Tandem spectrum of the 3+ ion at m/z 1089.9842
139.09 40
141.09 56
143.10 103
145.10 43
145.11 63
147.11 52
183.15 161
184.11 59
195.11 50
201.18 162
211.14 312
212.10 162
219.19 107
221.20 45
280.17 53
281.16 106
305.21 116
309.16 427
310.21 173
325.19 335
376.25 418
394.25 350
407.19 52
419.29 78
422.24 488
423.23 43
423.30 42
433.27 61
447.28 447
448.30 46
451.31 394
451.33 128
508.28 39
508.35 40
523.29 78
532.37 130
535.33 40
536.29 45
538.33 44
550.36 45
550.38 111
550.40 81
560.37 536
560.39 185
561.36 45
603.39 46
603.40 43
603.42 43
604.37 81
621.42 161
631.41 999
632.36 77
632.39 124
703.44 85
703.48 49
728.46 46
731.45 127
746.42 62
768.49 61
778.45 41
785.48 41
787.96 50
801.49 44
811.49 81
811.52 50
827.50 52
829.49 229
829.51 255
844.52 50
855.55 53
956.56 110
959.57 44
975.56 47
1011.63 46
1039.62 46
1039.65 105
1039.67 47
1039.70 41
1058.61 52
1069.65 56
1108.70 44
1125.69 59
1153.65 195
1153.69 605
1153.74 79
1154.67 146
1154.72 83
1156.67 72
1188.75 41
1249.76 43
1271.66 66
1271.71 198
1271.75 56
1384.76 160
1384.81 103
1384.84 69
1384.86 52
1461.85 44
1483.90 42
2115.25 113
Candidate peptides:
#1 [iTRAQ8plex]-AALAPTPLNPPNLPLVLN[Deamidated]SITSFAVK[iTRAQ8plex] (high)
Mods: an iTRAQ 8-plex tag on the N-terminus, deamidation on N18 and an iTRAQ 8-plex tag on K26 | Monoisotopic mass: 3266.9104 Da | Matched intensity: 60% | Cleavages seen: 18 of 25 | Precursor neutral mass: 3266.931 Da | Order not fixed by the main ion series: P7-L8, P10-N12, L13-V16, T21-S22
Peak annotations:
- internal-PL-CO, 183.15
- internal-PP, 195.11
- internal-PL, 211.14
- internal-NP, 212.10
- intact tag, 305.21
- internal-NPP, 309.16
- internal-PLV, 310.21
- internal-PLN, 325.19
- b1, 376.25
- a2, 419.29
- internal-PLNP, 422.24
- b2, 447.28
- y1, 451.31
- a3, 532.37
- y7²⁺, 535.33
- y2, 550.38
- b3, 560.37
- y3, 621.42
- b4, 631.41
- b5, 728.46
- y4, 768.49
- b6-H2O, 811.49
- b6, 829.51
- y6, 956.56
- b8, 1039.65
- y7, 1069.65
- a9, 1125.69
- b9, 1153.69
- y8, 1156.67
- y9, 1271.71
- y10, 1384.81
- b12, 1461.85
- y17, 2115.25

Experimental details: This sample is of Arachis hypogaea origin. The sample: run type: fraction series; material: shell; extract: high-pH reversed-phase peptide fraction; itraq channels: mixed treatment conditions. Proteolysis: trypsin. Instrument for these spectra: TripleTOF 5600.